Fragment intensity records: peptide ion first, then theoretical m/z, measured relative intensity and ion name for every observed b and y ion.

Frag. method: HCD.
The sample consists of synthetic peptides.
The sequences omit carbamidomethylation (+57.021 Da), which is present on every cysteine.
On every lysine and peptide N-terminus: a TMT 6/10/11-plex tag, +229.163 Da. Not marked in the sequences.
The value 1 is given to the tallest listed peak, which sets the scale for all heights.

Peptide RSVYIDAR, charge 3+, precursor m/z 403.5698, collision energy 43
{175.119, 0.32} y1
{193.639, 0.16} b1²⁺
{237.155, 0.12} b2²⁺
{246.156, 1.00} y2
{286.690, 0.06} b3²⁺
{361.183, 0.10} y3
{368.221, 0.10} b4²⁺
{386.271, 0.01} b1
{424.763, 0.02} b5²⁺
{473.303, 0.01} b2
{474.267, 0.04} y4
{482.277, 0.07} b6²⁺
{572.372, 0.02} b3
{637.330, 0.03} y5
{735.435, 0.03} b4

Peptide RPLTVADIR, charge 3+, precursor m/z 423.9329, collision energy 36
{175.119, 0.28} y1
{193.639, 0.03} b1²⁺
{288.203, 1.00} y2
{298.708, 0.01} b3²⁺
{349.232, 0.06} b4²⁺
{386.271, 0.02} b1
{398.766, 0.07} b5²⁺
{403.230, 0.02} y3
{434.284, 0.10} b6²⁺
{474.267, 0.06} y4
{491.798, 0.61} b7²⁺
{573.336, 0.04} y5
{674.383, 0.04} y6
{697.456, 0.02} b4
{796.524, 0.02} b5
{867.561, 0.01} b6
{884.520, 0.03} y8
{982.588, 0.02} b7

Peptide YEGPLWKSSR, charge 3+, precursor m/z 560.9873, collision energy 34
{175.119, 0.58} y1
{262.151, 0.07} y2
{349.183, 0.12} y3
{353.724, 0.04} y4²⁺
{393.234, 0.23} b1
{446.764, 0.14} y5²⁺
{522.276, 0.48} b2
{551.832, 0.21} y7²⁺
{579.298, 0.84} b3
{580.343, 1.00} y8²⁺
{644.864, 0.30} y9²⁺
{666.889, 0.59} b7²⁺
{706.441, 0.06} y4
{710.405, 0.20} b8²⁺
{753.922, 0.64} b9²⁺
{789.434, 0.32} b5
{892.520, 0.07} y5

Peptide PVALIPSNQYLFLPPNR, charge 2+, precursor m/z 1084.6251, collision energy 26
{175.119, 0.03} y1
{386.215, 0.02} y3
{426.291, 0.20} b2
{483.267, 0.33} y4
{497.328, 0.33} b3
{596.352, 0.05} y5
{610.413, 0.69} b4
{723.497, 0.88} b5
{743.420, 0.03} y6
{856.504, 0.02} y7
{1019.567, 0.02} y8
{1021.624, 0.01} b8
{1147.626, 0.02} y9
{1149.683, 0.02} b9
{1261.669, 0.02} y10
{1312.746, 0.02} b10
{1348.701, 0.03} y11
{1425.830, 0.03} b11
{1445.754, 1.00} y12
{1558.838, 0.18} y13
{1572.899, 0.05} b12
{1671.922, 0.11} y14
{1685.983, 0.10} b13
{1742.959, 0.10} y15
{1842.027, 0.02} y16

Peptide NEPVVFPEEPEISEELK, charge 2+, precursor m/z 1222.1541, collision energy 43
{344.213, 0.78} b1
{376.276, 0.42} y1
{473.256, 1.00} b2
{489.360, 0.28} y2
{570.308, 0.55} b3
{618.402, 0.16} y3
{669.377, 0.73} b4
{747.445, 0.08} y4
{768.445, 0.38} b5
{834.477, 0.17} y5
{915.514, 0.12} b6
{947.561, 0.07} y6
{1076.604, 0.01} y7
{1141.609, 0.01} b8
{1173.656, 0.12} y8
{1270.652, 0.01} b9
{1302.699, 0.02} y9
{1528.794, 0.04} y11